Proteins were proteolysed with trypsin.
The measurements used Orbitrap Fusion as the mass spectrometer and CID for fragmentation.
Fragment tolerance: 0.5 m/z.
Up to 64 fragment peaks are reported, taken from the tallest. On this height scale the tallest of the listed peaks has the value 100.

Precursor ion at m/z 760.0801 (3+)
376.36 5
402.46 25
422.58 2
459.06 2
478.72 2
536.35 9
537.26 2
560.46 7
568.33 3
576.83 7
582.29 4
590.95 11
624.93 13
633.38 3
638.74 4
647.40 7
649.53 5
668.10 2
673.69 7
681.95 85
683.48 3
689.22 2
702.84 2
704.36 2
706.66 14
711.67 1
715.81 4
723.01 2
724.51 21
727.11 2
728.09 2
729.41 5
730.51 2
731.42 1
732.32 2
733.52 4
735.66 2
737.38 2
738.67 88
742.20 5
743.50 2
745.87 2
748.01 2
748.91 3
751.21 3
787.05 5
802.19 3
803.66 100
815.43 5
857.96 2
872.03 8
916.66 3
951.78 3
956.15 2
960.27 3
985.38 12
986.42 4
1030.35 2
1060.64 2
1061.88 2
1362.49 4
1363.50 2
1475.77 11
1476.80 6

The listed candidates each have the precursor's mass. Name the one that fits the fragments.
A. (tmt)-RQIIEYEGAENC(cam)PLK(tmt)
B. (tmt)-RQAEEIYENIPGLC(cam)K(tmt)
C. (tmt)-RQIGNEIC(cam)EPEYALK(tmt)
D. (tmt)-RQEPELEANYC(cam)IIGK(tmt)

B ((tmt)-RQAEEIYENIPGLC(cam)K(tmt)). How many b and y ions does each candidate match? 3 for A, 22 for B, 4 for C and 3 for D.

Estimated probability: 0.99
Matched peaks: y1 at 376.36 | y5++ at 402.46 | b5++ at 422.58 | y2 at 536.35 | y2 iso1 at 537.26 | b7++ at 560.46 | b8++ at 624.93 | y3 at 649.53 | b9++ at 681.95 | y4 at 706.66 | b10++ at 738.67 | b11++ at 787.05 | y5 at 803.66 | b13++ at 872.03 | y6 at 916.66 | b10 at 1475.77 | b10 iso1 at 1476.80